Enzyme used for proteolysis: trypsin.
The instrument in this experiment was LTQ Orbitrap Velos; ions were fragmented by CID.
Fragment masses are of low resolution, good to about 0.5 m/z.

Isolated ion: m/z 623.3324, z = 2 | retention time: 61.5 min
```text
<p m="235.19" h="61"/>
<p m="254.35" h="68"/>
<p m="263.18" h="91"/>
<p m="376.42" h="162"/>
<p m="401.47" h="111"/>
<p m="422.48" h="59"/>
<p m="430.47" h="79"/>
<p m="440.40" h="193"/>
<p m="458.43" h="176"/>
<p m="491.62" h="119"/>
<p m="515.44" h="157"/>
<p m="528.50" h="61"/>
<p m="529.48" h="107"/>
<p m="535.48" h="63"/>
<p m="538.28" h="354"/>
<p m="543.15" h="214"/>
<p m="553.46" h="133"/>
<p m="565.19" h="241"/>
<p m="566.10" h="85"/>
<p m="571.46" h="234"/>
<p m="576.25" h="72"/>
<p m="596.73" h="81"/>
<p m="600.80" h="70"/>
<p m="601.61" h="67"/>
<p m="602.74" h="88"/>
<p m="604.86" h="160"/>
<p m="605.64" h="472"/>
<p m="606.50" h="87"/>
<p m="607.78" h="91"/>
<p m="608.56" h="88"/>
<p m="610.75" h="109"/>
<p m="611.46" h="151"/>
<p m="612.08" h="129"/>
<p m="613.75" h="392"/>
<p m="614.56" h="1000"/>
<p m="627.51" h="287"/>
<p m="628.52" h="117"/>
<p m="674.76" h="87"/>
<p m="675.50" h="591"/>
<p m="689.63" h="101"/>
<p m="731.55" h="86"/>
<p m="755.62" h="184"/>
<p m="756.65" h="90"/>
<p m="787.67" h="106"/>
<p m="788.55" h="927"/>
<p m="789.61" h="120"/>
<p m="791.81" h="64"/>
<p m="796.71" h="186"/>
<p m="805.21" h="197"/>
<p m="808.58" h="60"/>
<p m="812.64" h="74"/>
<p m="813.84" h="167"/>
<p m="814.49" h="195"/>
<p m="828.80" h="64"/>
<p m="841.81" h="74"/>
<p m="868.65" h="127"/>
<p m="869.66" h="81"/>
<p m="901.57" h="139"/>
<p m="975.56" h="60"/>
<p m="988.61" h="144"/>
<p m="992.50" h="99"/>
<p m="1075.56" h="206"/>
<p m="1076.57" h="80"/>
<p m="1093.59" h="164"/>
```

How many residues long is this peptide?
Peptide length = 11 residues.

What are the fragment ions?
y2 254.35; y3 401.47; a5 430.47; b5-H2O 440.40; b5 458.43; y4 515.44; y9 2+ 538.28; b6-H2O 553.46; b6 571.46; p-H2O 2+ 614.56; y5 675.50; b7 731.55; y6 788.55; y6 13C 789.61; y7 901.57; b9-NH3 975.56; y8 988.61; b9 992.50; y9 or b10-H2O 1075.56; b10 1093.59

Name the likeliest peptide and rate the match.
{"GLSSLLC(+57.02)NFTK(+6.02)": "confident"}